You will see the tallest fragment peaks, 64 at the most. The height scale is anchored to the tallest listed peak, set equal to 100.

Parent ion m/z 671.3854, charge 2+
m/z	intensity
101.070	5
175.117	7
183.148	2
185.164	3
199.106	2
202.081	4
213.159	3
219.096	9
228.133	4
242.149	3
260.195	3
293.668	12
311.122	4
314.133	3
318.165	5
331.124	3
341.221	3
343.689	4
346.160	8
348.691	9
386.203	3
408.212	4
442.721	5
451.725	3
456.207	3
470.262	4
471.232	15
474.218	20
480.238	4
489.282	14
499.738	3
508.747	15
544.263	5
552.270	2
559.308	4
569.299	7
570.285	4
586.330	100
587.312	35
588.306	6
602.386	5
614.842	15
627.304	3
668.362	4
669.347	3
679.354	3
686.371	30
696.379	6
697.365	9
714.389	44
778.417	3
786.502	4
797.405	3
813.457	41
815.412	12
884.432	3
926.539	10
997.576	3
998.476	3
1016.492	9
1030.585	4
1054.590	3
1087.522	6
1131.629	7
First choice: LPTDEALLTQLK
Reliability: probable
Modifications: none | Chemical formula: C60H104N14O20 | Precursor mass error: +0.8 ppm | Cleavages seen: 7 of 11 | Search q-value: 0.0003 | From protein: Eukaryotic translation initiation factor 5A-3 (ELF5A-3, Q9C505) | Position in protein: 116-127 | Species: Arabidopsis thaliana | Neutral mass: 1340.756 Da
Fragment ions:
101.070	5	immonium Q
175.117	7	?
183.148	2	a2
185.164	3	?
199.106	2	?
202.081	4	?
213.159	3	?
219.096	9	?
228.133	4	?
242.149	3	?
260.195	3	y2
293.668	12	?
311.122	4	?
314.133	3	?
318.165	5	?
331.124	3	?
341.221	3	?
343.689	4	?
346.160	8	?
348.691	9	?
386.203	3	?
408.212	4	?
442.721	5	?
451.725	3	?
456.207	3	?
470.262	4	?
471.232	15	?
474.218	20	?
480.238	4	?
489.282	14	?
499.738	3	?
508.747	15	?
544.263	5	?
552.270	2	?
559.308	4	?
569.299	7	?
570.285	4	?
586.330	100	?
587.312	35	?
588.306	6	?
602.386	5	y5
614.842	15	y11^2
627.304	3	b6
668.362	4	?
669.347	3	?
679.354	3	?
686.371	30	?
696.379	6	?
697.365	9	?
714.389	44	?
778.417	3	?
786.502	4	y7
797.405	3	?
813.457	41	?
815.412	12	?
884.432	3	?
926.539	10	?
997.576	3	?
998.476	3	?
1016.492	9	?
1030.585	4	y9
1054.590	3	?
1087.522	6	?
1131.629	7	y10

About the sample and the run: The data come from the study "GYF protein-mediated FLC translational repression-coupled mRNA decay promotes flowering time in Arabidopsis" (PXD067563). Biological source: Arabidopsis thaliana. The sample: material: seedlings; time: 1 week old; genotype: gyf-1 complemented with pGYF1-GYF1-GFP; treatment: GFP-Trap pull-down; extract: GFP-Trap immunoprecipitate, on-bead digest. The proteins were cleaved with trypsin. Mass spectrometer: Orbitrap Eclipse. Fragmentation method: HCD.